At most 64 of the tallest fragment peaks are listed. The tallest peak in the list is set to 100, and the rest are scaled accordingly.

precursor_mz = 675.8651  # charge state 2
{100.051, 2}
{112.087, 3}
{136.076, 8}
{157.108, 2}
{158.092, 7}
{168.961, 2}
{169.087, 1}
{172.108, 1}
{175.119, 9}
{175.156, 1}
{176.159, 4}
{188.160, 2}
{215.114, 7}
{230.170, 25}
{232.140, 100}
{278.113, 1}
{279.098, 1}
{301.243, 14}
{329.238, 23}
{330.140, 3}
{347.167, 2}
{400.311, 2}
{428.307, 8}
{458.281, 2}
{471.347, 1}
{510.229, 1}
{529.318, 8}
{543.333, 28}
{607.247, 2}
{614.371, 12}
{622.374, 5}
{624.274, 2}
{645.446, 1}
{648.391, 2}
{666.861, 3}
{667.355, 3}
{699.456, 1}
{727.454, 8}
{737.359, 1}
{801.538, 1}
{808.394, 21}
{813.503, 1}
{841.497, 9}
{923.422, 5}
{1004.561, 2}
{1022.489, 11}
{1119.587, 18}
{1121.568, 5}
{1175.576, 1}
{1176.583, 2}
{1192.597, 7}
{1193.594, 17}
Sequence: [+229.1629]-VVDALNYDGR
Conf.: 99%
Molecular formula: C56[13C]4H96N15[15N]O19
Precursor error: +1.1 ppm
Explained intensity: 84%
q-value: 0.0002
Measured neutral mass: 1349.716 Da
Ions assigned:
{100.051, 2} [none]
{112.087, 3} [imm(R-NH3)]
{136.076, 8} [imm(Y)]
{157.108, 2} [y1-H2O]
{158.092, 7} [y1-NH3]
{168.961, 2} [none]
{169.087, 1} [none]
{172.108, 1} [none]
{175.119, 9} [y1]
{175.156, 1} [none]
{176.159, 4} [none]
{188.160, 2} [none]
{215.114, 7} [y2-NH3]
{230.170, 25} [tag ion]
{232.140, 100} [y2]
{278.113, 1} [internal NY]
{279.098, 1} [internal YD]
{301.243, 14} [a1]
{329.238, 23} [b1]
{330.140, 3} [y3-NH3]
{347.167, 2} [y3]
{400.311, 2} [a2]
{428.307, 8} [b2]
{458.281, 2} [none]
{471.347, 1} [none]
{510.229, 1} [y4]
{529.318, 8} [none]
{543.333, 28} [b3]
{607.247, 2} [y5-NH3]
{614.371, 12} [b4]
{622.374, 5} [none]
{624.274, 2} [y5]
{645.446, 1} [none]
{648.391, 2} [none]
{666.861, 3} [p-H2O(2+)]
{667.355, 3} [p-NH3(2+)]
{699.456, 1} [a5]
{727.454, 8} [b5]
{737.359, 1} [y6]
{801.538, 1} [none]
{808.394, 21} [y7]
{813.503, 1} [a6]
{841.497, 9} [b6]
{923.422, 5} [y8]
{1004.561, 2} [b7]
{1022.489, 11} [y9]
{1119.587, 18} [b8]
{1121.568, 5} [none]
{1175.576, 1} [none]
{1176.583, 2} [none]
{1192.597, 7} [none]
{1193.594, 17} [none]

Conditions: Source species: Oceanidesulfovibrio marinus. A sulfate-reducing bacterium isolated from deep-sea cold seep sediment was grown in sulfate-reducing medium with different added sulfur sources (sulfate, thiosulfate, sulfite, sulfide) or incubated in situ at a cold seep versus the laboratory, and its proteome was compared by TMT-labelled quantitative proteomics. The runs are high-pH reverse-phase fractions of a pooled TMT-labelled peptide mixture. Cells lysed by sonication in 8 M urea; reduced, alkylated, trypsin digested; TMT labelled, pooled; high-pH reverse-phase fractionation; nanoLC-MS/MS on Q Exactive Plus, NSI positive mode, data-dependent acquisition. Experimental condition: run type: fraction series; strain: CS1; material: cells. Enzyme used for proteolysis: trypsin. Note that the data were acquired on Q Exactive Plus with HCD fragmentation.